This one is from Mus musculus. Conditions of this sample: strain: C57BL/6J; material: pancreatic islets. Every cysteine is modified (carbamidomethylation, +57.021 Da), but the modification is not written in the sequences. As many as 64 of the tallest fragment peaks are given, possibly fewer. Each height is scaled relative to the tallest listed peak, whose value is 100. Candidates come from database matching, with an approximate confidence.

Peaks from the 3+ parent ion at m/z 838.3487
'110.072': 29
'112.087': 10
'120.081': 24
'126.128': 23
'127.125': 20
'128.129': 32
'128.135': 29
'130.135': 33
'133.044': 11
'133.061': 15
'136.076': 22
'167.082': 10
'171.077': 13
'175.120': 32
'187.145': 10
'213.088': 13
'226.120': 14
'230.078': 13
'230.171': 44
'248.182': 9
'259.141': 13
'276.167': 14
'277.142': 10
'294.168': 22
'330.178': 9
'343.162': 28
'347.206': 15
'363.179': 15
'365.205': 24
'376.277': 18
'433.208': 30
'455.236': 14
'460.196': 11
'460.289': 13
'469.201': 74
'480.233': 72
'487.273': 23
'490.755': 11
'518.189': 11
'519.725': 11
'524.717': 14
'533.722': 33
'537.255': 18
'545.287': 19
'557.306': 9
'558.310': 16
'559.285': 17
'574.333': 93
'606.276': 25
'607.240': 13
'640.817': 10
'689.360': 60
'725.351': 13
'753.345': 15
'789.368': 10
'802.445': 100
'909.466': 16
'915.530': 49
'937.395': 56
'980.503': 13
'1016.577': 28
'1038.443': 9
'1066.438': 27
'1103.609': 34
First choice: RHADGS(+79.97)FS(+79.97)DEM(+15.99)STILDNLATR via the M+1 peak (near certain, 98%)
Elemental formula: C96H156N30O43P2S | Protein's organism: Mus musculus | Stretches of unproven order: R1-H2, S6-M11
Fragment annotation: 802.445: y7 | 574.333: y5 | 480.233: b4 | 689.360: y6 | 915.530: y8 | 1103.609: y10 | 175.120: y1 | 110.072: Imm-H | 1016.577: y9 | 343.162: internal LDN | 606.276: b6-98 | 365.205: b3 | 120.081: Imm-F | 294.168: b2 | 537.255: b5 | 558.310: y5-17 13C | 347.206: y3 | 753.345: b7-98 | 276.167: y2 | 460.289: y4 | 230.078: internal DN | 259.141: y2-17 | 518.189: b9-98^2 | 277.142: b2-17 | 112.087: Imm-R-17 | 330.178: y3-17 | 557.306: y5-17